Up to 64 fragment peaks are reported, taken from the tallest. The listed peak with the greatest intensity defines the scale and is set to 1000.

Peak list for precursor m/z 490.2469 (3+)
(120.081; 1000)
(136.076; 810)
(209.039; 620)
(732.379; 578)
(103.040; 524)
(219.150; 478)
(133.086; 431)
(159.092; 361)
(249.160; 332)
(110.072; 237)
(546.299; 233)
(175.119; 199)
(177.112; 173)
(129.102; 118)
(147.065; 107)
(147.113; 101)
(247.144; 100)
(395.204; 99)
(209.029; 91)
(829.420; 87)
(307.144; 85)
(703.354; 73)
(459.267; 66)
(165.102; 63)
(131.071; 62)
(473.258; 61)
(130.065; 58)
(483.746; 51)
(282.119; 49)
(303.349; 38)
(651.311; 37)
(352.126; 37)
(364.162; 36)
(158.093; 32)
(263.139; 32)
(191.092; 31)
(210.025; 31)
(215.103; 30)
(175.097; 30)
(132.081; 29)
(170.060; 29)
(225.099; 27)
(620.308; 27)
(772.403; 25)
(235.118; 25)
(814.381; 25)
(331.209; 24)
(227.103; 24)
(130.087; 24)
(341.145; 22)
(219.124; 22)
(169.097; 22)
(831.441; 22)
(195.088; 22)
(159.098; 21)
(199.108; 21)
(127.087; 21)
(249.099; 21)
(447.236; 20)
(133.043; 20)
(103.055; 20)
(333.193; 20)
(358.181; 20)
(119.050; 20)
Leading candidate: YLPEHGPLDNWK - 98%
Molecular formula: C69H97N17O19
Error: +2.9 ppm
Matched intensity: 27%
Cleavages seen: 6 of 11
Order not shown by the fragments: Y1-E4, P7-D9
Peak labels: 110.07 = imm H; 129.10 = y1-H2O; 130.09 = y1-NH3; 136.08 = imm Y; 147.11 = y1; 159.09 = imm W; 249.16 = a2; 333.19 = y2; 364.16 = internal PEH; 447.24 = y3; 483.75 = y8++; 772.40 = y6; 829.42 = y7
Likely co-fragmented peptide: FVWSQGVR [z=2] - 175.12 = y1; 247.14 = b2; 331.21 = y3; 459.27 = y4; 546.30 = y5; 732.38 = y6

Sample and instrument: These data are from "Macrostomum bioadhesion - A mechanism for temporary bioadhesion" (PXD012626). The sample material stems from Macrostomum lignano. The digesting enzyme was trypsin. Tandem mass spectra were obtained on Q Exactive by means of HCD fragmentation.